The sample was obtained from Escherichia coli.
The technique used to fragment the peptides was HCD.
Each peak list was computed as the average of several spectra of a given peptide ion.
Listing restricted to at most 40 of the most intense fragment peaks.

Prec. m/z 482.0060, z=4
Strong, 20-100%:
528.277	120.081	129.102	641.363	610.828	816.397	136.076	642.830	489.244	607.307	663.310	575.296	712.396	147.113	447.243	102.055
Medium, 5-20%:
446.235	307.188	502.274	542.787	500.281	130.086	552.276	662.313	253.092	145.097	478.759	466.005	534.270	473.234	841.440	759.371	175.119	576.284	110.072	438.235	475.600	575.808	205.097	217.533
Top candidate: LREEIAEQHRALGQM(+15.99)K
Confidence: fairly high
Close rivals: none
Mods: oxidation on M15
Formula: C80H137N27O26S
Order not shown by the fragments: L1-E4, H9-M15
Fragment annotation: 102.06 [imm(E)] | 110.07 [imm(H)] | 129.10 [y1-H2O] | 130.09 [y1-NH3] | 147.11 [y1] | 466.01 [parent-CH4SO++++] | 478.76 [y8++] | 500.28 [a4] | 528.28 [b4] | 534.27 [y9-NH3++] | 542.79 [y9++] | 607.31 [y10++] | 610.83 [y11-CH4SO++] | 641.36 [b5] | 642.83 [y11++] | 712.40 [b6] | 841.44 [b7]